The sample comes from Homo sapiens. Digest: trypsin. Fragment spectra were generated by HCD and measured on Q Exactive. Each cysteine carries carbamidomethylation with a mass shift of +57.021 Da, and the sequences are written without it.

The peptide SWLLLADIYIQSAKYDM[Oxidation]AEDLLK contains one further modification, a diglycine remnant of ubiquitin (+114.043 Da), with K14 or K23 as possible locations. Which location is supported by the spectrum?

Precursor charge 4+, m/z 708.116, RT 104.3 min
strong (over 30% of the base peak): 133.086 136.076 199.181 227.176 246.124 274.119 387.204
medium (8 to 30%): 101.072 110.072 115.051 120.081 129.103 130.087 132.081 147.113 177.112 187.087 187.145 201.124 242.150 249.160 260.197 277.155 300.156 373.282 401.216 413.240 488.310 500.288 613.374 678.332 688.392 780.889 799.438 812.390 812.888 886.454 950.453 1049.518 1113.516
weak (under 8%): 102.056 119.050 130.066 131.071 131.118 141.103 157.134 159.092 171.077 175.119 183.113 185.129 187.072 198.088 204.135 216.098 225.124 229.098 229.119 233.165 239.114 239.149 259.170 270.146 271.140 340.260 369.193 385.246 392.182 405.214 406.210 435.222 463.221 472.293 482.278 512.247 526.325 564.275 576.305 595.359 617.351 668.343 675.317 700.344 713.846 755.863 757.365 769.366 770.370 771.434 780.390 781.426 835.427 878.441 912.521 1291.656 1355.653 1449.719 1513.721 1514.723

The ion evidence from y1 at 147.113, y2 at 260.197 and y9 at 1113.516 matches a modified K14 and not a modification on K23. It is on K14, making the peptide SWLLLADIYIQSAK[GG]YDM[Oxidation]AEDLLK.

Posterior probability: 99%
Ion assignments:
136.08: imm Y
274.12: b2
246.12: a2
387.20: b3
199.18: int LL-CO
227.18: int LL
249.16: int IY-CO
300.16: int LAD
147.11: y1
1113.52: y9
129.10: y1-H2O
500.29: b4
277.16: int IY
242.15: int IQ
950.45: y8
130.09: y1-NH3
260.20: y2
799.44: b7
812.89: y13-NH3²⁺
1049.52: y9-CH4SO
488.31: y4
413.24: int LLAD
688.39: y6
401.22: int SAK[GG]
101.07: imm Q
187.15: y3²⁺
201.12: int DI-CO
678.33: y10²⁺
812.39: y13-H2O²⁺
373.28: y3
613.37: b5
886.45: y8-CH4SO
617.35: y5
392.18: int DIY
463.22: int ADIY
835.43: y7
757.37: y12²⁺
369.19: b3-H2O
482.28: b4-H2O
159.09: imm W
229.12: int DI
157.13: int LA-CO
185.13: int LA
595.36: b5-H2O
216.10: int QS
405.21: int YIQ
340.26: int LLL
472.29: a4
198.09: int QS-H2O
1514.72: y12+i
713.85: y11²⁺
781.43: b7-H2O
406.21: int K[GG]Y
1355.65: y10
1513.72: y12
187.07: int AD
912.52: b8
102.06: imm E
1291.66: y10-CH4SO
564.28: int SAK[GG]Y
1449.72: y12-CH4SO